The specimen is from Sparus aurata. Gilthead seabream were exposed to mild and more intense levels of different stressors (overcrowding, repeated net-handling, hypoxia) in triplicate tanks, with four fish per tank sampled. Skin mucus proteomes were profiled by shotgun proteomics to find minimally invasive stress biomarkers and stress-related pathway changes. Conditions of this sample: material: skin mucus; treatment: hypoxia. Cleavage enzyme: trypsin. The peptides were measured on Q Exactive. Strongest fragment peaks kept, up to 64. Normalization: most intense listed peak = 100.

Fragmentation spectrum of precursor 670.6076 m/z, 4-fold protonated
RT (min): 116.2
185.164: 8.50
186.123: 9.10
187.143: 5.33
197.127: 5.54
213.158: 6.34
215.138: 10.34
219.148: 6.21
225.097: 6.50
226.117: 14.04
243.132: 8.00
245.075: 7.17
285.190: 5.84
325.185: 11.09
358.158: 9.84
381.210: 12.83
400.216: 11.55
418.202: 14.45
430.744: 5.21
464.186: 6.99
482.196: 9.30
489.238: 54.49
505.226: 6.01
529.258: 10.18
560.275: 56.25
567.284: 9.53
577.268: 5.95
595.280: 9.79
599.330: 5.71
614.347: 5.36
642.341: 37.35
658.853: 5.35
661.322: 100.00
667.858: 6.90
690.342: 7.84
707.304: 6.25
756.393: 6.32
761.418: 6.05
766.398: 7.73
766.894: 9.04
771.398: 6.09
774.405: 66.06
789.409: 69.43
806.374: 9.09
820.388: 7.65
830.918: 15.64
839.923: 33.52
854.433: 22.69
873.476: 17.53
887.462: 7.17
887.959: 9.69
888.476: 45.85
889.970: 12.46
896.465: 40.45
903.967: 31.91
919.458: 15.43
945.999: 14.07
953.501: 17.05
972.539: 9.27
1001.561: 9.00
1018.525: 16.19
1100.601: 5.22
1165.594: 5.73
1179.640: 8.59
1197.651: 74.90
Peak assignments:
int(VL-CO)	185.164
int(GK)	186.123
int(LT-CO)	187.143
int(LT-H2O)	197.127
int(VL)	213.158
int(LT)	215.138
int(SH)	225.097
int(PQ)	226.117
int(EL)	243.132
int(DE)	245.075
b3	285.190
int(PQV)	325.185
int(DEL)	358.158
b4	400.216
y3	418.202
int(EQSH)	482.196
y4	489.238
int(DELF)	505.226
b5	529.258
y5	560.275
y11²⁺	599.330
a6	614.347
b6	642.341
y12-H2O²⁺	658.853
y6	661.322
y12²⁺	667.858
y7-H2O	756.393
a7	761.418
y14-H2O²⁺	766.398
y14-NH3²⁺	766.894
b7-H2O	771.398
y7	774.405
b7	789.409
y15-H2O²⁺	830.918
y15²⁺	839.923
b15²⁺	854.433
y8	873.476
y16-H2O²⁺	887.462
y16-NH3²⁺	887.959
b8	888.476
y16²⁺	896.465
b16²⁺	903.967
y17²⁺	945.999
b17²⁺	953.501
y9	972.539
b9	1001.561
y10	1100.601
y11-H2O	1179.640
y11	1197.651
Top candidate: VGKDELFVLEQSHPQVVLTAANER (prob. 99%)
Backbone bonds with an ion: 17 of 23
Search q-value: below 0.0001
Precursor neutral mass: 2678.401 Da
Order taken from the database: V1-K3, E10-S12, N22-R24